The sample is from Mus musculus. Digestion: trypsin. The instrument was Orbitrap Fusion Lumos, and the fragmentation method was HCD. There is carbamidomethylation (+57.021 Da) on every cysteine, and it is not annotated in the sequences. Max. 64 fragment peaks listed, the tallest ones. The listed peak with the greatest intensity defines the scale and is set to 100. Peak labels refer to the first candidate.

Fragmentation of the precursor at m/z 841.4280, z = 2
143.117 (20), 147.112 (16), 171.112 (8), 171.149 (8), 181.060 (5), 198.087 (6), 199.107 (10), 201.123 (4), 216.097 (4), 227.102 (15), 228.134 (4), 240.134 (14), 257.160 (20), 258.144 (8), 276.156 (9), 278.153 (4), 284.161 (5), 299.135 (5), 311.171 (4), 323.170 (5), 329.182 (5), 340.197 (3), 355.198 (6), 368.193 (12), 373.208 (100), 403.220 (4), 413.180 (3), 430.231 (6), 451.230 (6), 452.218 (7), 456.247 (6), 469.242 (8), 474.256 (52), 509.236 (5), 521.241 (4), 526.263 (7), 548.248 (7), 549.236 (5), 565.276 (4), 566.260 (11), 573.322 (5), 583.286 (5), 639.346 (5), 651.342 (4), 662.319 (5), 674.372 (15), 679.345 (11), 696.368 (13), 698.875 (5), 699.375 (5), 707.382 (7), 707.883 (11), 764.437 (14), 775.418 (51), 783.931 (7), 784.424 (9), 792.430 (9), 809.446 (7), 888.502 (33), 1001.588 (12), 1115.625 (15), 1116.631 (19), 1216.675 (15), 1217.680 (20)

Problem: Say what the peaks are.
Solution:
- a2, 143.117
- y1, 147.112
- b2, 171.112
- int(TN-H2O), 198.087
- int(TP), 199.107
- int(TV), 201.123
- int(TN), 216.097
- int(PE), 227.102
- int(NL), 228.134
- b3-H3PO4, 240.134
- y2-H2O, 258.144
- y2, 276.156
- int(TNL-H2O), 311.171
- int(TNL), 329.182
- y3-H2O, 355.198
- b4-H3PO4, 368.193
- y3, 373.208
- int(TTVT), 403.220
- y4-H2O, 456.247
- b5-H3PO4, 469.242
- y4, 474.256
- y5, 573.322
- b6-H3PO4, 583.286
- y6, 674.372
- b7-H3PO4, 696.368
- y13-H3PO4^2+, 707.382
- y13-H3PO4^2+ iso1, 707.883
- y7, 775.418
- prec-H3PO4^2+, 792.430
- b8-H3PO4, 809.446
- y8, 888.502
- y9, 1001.588
- y10, 1115.625
- y10 iso1, 1116.631
- y11, 1216.675
- y11 iso1, 1217.680

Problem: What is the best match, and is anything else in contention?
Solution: GIS[+79.9663]QTNLITTVTPEK
ID confidence: confident
Other contenders: none close